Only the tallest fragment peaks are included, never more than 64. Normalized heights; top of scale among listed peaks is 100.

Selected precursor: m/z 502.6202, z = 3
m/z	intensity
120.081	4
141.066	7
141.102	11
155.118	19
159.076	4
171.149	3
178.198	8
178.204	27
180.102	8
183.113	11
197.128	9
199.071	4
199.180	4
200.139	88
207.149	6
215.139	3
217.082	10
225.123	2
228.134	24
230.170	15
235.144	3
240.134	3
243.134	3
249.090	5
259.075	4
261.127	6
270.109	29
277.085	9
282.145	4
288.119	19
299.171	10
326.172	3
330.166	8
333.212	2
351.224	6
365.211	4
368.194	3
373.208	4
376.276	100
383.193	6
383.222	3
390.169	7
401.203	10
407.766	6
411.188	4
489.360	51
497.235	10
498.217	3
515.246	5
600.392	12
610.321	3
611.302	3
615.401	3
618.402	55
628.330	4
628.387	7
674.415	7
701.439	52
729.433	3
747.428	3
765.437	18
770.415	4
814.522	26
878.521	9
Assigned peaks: 376.276: y1 +K[TMT6plex], 489.360: y2 +I, 618.402: y3 +E, 765.437: y4 +M[Oxidation], 383.222: y4^2, 878.521: y5 +I, 228.134: b2 +NI, 299.171: b3 +A, 515.246: b5 +SE, 628.330: b6 +I, 600.392: y3-H2O, 701.439: y4-CH4SO, 747.428: y4-H2O, 351.224: y4-CH4SO^2, 814.522: y5-CH4SO, 282.145: b3-NH3, 368.194: b4-H2O, 497.235: b5-H2O, 498.217: b5-NH3, 610.321: b6-H2O, 611.302: b6-NH3, 200.139: a2, 141.066: internal AS-H2O, 159.076: internal AS, 199.071: internal SE-H2O, 215.139: internal EI-CO, 217.082: internal SE, 225.123: internal EI-H2O, 243.134: internal EI, 249.090: internal M[Oxidation]E-CO, 259.075: internal M[Oxidation]E-H2O, 261.127: internal IM[Oxidation], 270.109: internal ASE-H2O, 277.085: internal M[Oxidation]E, 288.119: internal ASE, 330.166: internal SEI, 390.169: internal IM[Oxidation]E, 401.203: internal IASE, 230.170: cleaved tag
Proposed peptide: NIASEIIM[Oxidation]EIK[TMT6plex]
Confidence: 99%
Elemental formula: C63[13C]4H117N14[15N]O21S | Precursor error: +0.9 ppm | Bonds covered: 8 of 10 | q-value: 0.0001 | Organism: Mus musculus | Stretches of unproven order: N1-I2, S4-E5

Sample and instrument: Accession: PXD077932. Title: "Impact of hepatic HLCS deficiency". Biological source: Mus musculus. The sample: run type: fraction series; material: liver; genotype: Hlcs floxed; time: 24 h fasted; tmt mix: eGFP-injected control and iCre-injected Hlcs liver knockout; fraction: 15. The digesting enzyme was trypsin. The measurements used Orbitrap Fusion Lumos as the mass spectrometer and HCD for fragmentation.